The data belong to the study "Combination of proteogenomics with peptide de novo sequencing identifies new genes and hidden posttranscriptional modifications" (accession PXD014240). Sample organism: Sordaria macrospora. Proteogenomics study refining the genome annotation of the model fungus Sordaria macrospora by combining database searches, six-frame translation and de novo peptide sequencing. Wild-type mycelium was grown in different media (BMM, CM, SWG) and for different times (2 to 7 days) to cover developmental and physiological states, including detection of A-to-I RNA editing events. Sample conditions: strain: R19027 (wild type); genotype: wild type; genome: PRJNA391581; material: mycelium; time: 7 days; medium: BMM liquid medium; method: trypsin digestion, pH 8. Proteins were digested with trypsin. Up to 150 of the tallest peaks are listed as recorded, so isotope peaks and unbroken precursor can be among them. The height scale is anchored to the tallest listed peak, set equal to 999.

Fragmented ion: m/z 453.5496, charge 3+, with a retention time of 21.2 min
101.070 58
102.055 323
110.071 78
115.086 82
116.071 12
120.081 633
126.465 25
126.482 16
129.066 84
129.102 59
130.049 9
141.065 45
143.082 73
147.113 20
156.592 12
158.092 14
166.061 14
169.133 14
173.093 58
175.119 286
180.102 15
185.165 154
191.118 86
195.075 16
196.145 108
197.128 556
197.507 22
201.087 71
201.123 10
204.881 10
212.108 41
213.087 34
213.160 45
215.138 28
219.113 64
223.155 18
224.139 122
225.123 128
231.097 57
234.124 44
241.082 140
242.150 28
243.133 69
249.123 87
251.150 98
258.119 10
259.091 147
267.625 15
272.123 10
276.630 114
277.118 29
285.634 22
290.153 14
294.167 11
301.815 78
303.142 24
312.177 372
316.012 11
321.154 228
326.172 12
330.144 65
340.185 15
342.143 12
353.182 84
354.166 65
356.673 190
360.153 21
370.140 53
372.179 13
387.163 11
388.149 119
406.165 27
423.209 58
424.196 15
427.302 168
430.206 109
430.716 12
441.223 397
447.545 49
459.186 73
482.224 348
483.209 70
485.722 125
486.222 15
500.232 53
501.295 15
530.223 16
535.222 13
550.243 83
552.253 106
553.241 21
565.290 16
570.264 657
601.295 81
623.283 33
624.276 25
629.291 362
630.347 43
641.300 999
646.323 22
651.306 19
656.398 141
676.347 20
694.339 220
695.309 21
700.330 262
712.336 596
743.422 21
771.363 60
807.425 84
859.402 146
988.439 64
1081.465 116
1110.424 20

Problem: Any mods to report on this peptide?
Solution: No modifications to list.

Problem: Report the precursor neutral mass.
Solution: Mass (neutral) 1357.627 Da, computed as (m/z − 1.00728) × 3.

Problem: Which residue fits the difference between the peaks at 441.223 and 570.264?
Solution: Between the peaks lies a gap of 129.041, matching glutamate (E), for which the residue mass is 129.043.

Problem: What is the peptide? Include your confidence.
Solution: QLEEFAAEEHR (firm, 99%)

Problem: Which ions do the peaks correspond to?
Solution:
175.119  y_1
312.177  y_2
156.592  y_2++
441.223  y_3
570.264  y_4
285.634  y_4++
641.300  y_5
321.154  y_5++
712.336  y_6
356.673  y_6++
859.402  y_7
430.206  y_7++
988.439  y_8
242.150  b_2
500.232  b_4
158.092  y_1-NH3
294.167  y_2-H2O
423.209  y_3-H2O
424.196  y_3-NH3
212.108  y_3-H2O++
552.253  y_4-H2O
553.241  y_4-NH3
276.630  y_4-H2O++
277.118  y_4-NH3++
623.283  y_5-H2O
624.276  y_5-NH3
695.309  y_6-NH3
485.722  y_8-H2O++
550.243  y_9-H2O++
224.139  b_2-H2O
225.123  b_2-NH3
353.182  b_3-H2O
354.166  b_3-NH3
482.224  b_4-H2O
483.209  b_4-NH3
629.291  b_5-H2O
700.330  b_6-H2O
771.363  b_7-H2O
101.070  a_1
447.545  p-H2O+++
115.086  AA-CO internal
143.082  AA internal
173.093  AE-CO internal
191.118  FA-CO internal
201.087  AE internal
215.138  LE-CO internal
219.113  FA internal
231.097  EE-CO internal
241.082  EE-H2O internal
243.133  LE internal
259.091  EE internal
272.123  AAE internal
102.055  Imm-E
110.071  Imm-H
120.081  Imm-F
486.222  y_8-H2O++ M+1

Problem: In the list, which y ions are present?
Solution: y1, y2, y3, y4, y5, y6, y7 and y8.

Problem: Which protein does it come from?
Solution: Structural maintenance of chromosomes protein (SMACR_01999, A0A8S8ZS30), residues 787 to 797.